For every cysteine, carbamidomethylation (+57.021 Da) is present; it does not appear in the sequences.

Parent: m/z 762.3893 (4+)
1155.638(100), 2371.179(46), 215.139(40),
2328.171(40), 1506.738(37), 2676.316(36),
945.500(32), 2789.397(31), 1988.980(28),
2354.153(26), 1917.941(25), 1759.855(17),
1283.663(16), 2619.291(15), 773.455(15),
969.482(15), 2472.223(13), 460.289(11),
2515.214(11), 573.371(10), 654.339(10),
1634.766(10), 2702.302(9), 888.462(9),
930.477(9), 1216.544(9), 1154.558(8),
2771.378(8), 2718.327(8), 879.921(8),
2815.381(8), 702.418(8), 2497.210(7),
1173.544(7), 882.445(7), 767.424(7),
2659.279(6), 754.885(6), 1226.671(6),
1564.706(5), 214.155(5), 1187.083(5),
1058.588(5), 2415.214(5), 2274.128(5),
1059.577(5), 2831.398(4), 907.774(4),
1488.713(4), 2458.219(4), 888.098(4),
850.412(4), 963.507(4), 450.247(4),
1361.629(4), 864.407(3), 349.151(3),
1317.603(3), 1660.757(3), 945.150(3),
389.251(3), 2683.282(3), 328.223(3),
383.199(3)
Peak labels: y3 at 389.25 | y4 at 460.29 | y5 at 573.37 | y6 at 702.42 | y7 at 773.46 | y8 at 888.46 | y9 at 945.50 | y10 at 1058.59 | y11 at 1155.64 | y12 at 1226.67 | y17 at 1759.86 | y19 at 1917.94 | y23 at 2371.18 | y24 at 2458.22 | y25 at 2515.21 | y26 3+ at 888.10 | b2 at 215.14 | b3 at 328.22 | b20 at 1988.98 | b23 at 2274.13 | b28 at 2771.38 | y23-NH3 at 2354.15 | y25-H2O at 2497.21 | y27-NH3 at 2702.30 | y28-NH3 at 2815.38 | internal GFGS at 349.15
Plausible peptides:
#1 TIIGFGSPNK(carb)AGTHDSHGAPLGDAEIALTR [fairly high]
Modified residues: carbamylation on K10 | Molecular formula: C131H208N40O44 | Error: +0.4 ppm | Matched intensity: 54% | Precursor neutral mass: 3045.528 Da | Order taken from the database: T1-I2, P8-A11, G12-T13, H14-G18, T29-R30

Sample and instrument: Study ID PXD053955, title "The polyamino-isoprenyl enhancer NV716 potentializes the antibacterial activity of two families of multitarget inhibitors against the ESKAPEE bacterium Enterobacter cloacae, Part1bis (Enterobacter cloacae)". Source species: Enterobacter cloacae. Sample details: strain: ATCC 23355; material: cell lysate; extract: streptavidin enrichment of click-labelled proteins. Protein digestion was performed with trypsin. Acquisition was done on Q Exactive Plus. The peak lists were processed by MaxQuant, which moves fragments of known charge to their 1+ m/z.